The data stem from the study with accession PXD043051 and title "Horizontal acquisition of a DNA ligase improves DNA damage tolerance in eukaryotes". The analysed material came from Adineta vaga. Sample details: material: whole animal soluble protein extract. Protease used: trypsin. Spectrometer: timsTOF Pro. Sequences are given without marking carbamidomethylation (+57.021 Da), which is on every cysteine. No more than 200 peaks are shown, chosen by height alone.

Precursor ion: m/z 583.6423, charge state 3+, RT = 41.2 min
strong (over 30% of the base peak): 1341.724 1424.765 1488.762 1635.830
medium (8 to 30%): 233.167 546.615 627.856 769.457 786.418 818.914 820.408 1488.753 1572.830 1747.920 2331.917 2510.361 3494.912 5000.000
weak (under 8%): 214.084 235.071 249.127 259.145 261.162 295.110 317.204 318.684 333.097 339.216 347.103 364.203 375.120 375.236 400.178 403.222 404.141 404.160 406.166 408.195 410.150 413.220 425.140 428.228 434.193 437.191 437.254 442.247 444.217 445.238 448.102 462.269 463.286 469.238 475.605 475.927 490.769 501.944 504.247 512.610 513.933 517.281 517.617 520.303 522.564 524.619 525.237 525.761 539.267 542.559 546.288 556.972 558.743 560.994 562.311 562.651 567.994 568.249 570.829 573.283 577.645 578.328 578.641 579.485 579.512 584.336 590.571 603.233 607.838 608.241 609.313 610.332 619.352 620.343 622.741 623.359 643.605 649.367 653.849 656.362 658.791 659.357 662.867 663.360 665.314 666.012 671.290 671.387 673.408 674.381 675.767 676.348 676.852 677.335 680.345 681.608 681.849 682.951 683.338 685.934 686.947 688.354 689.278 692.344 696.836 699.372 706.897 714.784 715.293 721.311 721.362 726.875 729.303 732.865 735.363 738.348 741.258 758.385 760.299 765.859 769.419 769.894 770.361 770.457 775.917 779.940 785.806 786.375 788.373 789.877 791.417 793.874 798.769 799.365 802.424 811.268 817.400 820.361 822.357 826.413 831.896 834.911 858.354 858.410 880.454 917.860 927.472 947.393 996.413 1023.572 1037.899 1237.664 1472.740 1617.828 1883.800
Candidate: LFM[Oxidation]SNTNRPPLSLSR (secure, 99%)
Mods: oxidation on M3; Elemental formula: C75H125N23O23S; Matched intensity: 43%; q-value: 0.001; Precursor neutral mass: 1747.905 Da; Order not fixed by the main ion series: P10-L11, L13-R15
Labelled peaks:
233.17  a2+
261.16  b2+
295.11  internal FM[Oxidation]
375.24  y3+
408.20  b3+
445.24  y4-NH3+
462.27  y4+
463.29  y8++
520.30  y9++
539.27  b9++
562.31  y10-NH3++
570.83  y10++
577.65  parent-H2O+++
627.86  y11++
769.46  y7+
770.46  y7+ iso1
1237.66  y11-NH3+
1341.72  y12+
1424.77  y13-CH4SO+
1488.76  y13+
1617.83  y14-H2O+
1635.83  y14+